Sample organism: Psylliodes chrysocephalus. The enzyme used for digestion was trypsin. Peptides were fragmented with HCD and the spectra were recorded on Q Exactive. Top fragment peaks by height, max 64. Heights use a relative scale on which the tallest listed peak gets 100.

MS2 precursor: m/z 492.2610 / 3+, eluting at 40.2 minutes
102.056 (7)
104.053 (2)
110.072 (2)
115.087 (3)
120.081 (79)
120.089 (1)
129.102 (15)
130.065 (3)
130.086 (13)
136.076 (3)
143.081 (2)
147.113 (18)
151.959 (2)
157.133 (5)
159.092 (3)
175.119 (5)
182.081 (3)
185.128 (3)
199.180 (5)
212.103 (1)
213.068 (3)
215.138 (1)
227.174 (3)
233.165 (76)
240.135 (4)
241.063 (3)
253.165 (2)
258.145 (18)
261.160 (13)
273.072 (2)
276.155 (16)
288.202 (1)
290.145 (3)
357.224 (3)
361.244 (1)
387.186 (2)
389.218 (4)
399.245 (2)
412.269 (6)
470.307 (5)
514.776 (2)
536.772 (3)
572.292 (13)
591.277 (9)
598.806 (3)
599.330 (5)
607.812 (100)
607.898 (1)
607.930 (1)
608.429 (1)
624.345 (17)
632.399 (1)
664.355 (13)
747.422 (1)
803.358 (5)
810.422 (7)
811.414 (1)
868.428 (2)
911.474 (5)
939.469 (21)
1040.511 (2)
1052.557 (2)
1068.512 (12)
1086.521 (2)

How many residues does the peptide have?
Length: 12 residues.

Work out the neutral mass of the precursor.
1473.761 Da, obtained as 3 × (m/z − 1.00728).

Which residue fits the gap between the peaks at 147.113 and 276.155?
Peak-to-peak difference 129.042; matches glutamate (E), residue mass 129.043.

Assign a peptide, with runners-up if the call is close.
FIAALRPDWEEK (confidence 0.99)

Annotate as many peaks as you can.
m/z 102.056: imm E
m/z 115.087: int. AA-CO
m/z 120.081: imm F
m/z 129.102: y(1)-H2O
m/z 130.086: y(1)-NH3
m/z 143.081: int. AA
m/z 147.113: y(1)
m/z 157.133: int. IA-CO
m/z 159.092: imm W
m/z 185.128: int. IA
m/z 233.165: a(2)
m/z 258.145: y(2)-H2O
m/z 261.160: b(2)
m/z 276.155: y(2)
m/z 387.186: y(3)-H2O
m/z 412.269: int. AALR
m/z 536.772: y(8)(2+)
m/z 572.292: y(9)(2+)
m/z 591.277: y(4)
m/z 598.806: y(10)-H2O(2+)
m/z 607.812: y(10)(2+)
m/z 664.355: y(11)(2+)
m/z 803.358: y(6)
m/z 1052.557: b(9)-H2O

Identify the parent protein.
Microtubule-actin cross-linking factor 1 (PSYICH_LOCUS2778, A0A9P0CN41), residues 102 to 113.

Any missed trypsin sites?
None.

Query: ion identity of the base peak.
m/z: 607.812 | Ion: y(10)(2+) | Description: the last 10 residues (AALRPDWEEK), charge 2+

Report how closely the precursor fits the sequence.
A theoretical m/z of 492.2611 puts the error at -0.3 ppm.